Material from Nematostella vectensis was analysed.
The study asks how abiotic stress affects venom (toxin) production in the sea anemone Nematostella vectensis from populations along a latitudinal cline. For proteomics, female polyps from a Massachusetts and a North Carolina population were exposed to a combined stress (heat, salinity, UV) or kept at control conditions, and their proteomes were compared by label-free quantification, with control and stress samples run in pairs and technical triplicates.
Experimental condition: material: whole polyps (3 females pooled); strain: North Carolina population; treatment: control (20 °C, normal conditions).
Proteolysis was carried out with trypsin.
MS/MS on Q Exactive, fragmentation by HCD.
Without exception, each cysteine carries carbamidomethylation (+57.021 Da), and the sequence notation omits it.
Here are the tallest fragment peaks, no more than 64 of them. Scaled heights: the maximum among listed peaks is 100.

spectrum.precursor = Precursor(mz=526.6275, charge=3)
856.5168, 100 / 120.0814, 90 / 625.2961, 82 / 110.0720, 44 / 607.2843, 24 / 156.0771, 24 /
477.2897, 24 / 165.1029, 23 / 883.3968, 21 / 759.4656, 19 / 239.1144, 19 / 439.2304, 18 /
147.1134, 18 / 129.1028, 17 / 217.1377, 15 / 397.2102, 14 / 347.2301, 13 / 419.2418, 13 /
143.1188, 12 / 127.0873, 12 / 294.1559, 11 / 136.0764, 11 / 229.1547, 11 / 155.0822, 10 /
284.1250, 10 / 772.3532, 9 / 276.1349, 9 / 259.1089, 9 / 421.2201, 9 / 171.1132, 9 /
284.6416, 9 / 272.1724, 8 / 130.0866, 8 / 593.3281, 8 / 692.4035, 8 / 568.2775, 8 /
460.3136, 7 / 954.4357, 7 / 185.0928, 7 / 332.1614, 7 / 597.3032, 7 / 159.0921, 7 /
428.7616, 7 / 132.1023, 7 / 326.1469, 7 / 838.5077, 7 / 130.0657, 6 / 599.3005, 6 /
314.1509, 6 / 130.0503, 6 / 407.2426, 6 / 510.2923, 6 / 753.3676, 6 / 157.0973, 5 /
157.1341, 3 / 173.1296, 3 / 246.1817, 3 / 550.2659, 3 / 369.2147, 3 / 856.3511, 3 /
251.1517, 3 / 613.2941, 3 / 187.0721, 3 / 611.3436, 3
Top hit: HTSLEGPPGEILTVK
Chance of being right: 0.99
PTMs: none | Error: +9.2 ppm | Share of listed intensity explained: 58% | Backbone bonds with an ion: 11 of 14 | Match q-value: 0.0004 | Precursor neutral mass: 1576.861 Da | Specificity: one end was not made by the enzyme
Peak assignments: 856.5168 = y8, 625.2961 = b6, 110.0720 = H immonium, 607.2843 = b6-H2O, 477.2897 = y9(2+), 759.4656 = y7, 239.1144 = b2, 439.2304 = b4, 147.1134 = y1, 129.1028 = y1-H2O, 397.2102 = int(LEGP), 347.2301 = y3, 127.0873 = int(GP-CO), 229.1547 = y2-NH3, 155.0822 = int(GP), 284.1250 = int(EGP), 421.2201 = b4-H2O, 284.6416 = b5(2+), 130.0866 = y1-NH3, 568.2775 = b5, 460.3136 = y4, 597.3032 = a6, 428.7616 = y8(2+), 326.1469 = b3, 838.5077 = y8-H2O, 510.2923 = int(PGEIL), 246.1817 = y2, 550.2659 = b5-H2O, 187.0721 = int(EG), 611.3436 = int(PGEILT)